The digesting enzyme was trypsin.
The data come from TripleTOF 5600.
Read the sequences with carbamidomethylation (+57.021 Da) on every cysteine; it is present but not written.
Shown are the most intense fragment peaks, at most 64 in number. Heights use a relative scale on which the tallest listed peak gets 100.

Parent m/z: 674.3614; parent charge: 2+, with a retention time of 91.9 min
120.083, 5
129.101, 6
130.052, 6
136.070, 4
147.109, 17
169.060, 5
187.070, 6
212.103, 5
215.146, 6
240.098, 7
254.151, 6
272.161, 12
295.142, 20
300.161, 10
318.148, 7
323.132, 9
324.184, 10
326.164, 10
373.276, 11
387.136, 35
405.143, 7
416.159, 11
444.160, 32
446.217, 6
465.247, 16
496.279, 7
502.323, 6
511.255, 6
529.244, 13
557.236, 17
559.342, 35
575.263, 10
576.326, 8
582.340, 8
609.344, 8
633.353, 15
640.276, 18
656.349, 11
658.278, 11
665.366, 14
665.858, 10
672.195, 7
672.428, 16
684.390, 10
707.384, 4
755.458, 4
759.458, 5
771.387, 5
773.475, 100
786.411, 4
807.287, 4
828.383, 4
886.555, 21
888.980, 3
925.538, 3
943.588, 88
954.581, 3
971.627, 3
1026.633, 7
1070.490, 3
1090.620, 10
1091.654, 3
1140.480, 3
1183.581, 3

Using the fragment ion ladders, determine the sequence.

Precursor m/z 674.3614, charge 2+, neutral mass 1346.708 Da.

y ions: C-terminus first, starting mass water plus a proton (19.018):
y ion 373.276: +354.258 = residues left unassigned
y ion 502.323: +129.047 = E
y ion 559.342: +57.019 = G
y ion 672.428: +113.086 = L/I
y ion 773.475: +101.047 = T
y ion 886.555: +113.080 = L/I
y ion 943.588: +57.033 = G
y ion 1090.620: +147.032 = M(+15.99)
From the final y ion to the whole peptide (MH+): 257.10 = tentatively C(+57.02) + P, or E + Q, order unknown

b-ion series, N-terminus onward, starting at 1.007 (a proton):
b ion 187.070: +186.063 = tentatively W, or A + D, or E + G, order unknown
b ion 405.143: +218.073 = tentatively A + M(+15.99), or M + S, order unknown

Across the two ladders, b 187.070 to the complement of y 1090.620: 71.03 = A

So far the sequence reads [186.063]AM[+15.9949]GLTLGE[354.258], with masses in place of the unread parts. Mass does not tell L from I, so L stands for either.

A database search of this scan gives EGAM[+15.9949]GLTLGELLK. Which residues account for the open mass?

- EG: calculated 186.064, observed 186.063
- LLK: calculated 354.263, observed 354.258
Calculated mass 1346.712 Da; observed 1346.708 Da.

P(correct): 99%
Annotated peaks: {"129.101": "y1-H2O", "169.060": "b2-H2O", "187.070": "b2", "240.098": "b3-H2O", "254.151": "internal GLT-H2O", "272.161": "internal GLT", "318.148": "internal M[+15.9949]GL", "373.276": "y3", "387.136": "b4-H2O", "405.143": "b4", "444.160": "b5-H2O", "502.323": "y4", "557.236": "b6-H2O", "559.342": "y5", "658.278": "b7-H2O", "665.366": "precursor-H2O++", "665.858": "precursor-NH3++", "672.428": "y6", "755.458": "y7-H2O", "773.475": "y7", "828.383": "b9-H2O", "886.555": "y8", "943.588": "y9", "1090.620": "y10", "1183.581": "b12-H2O"}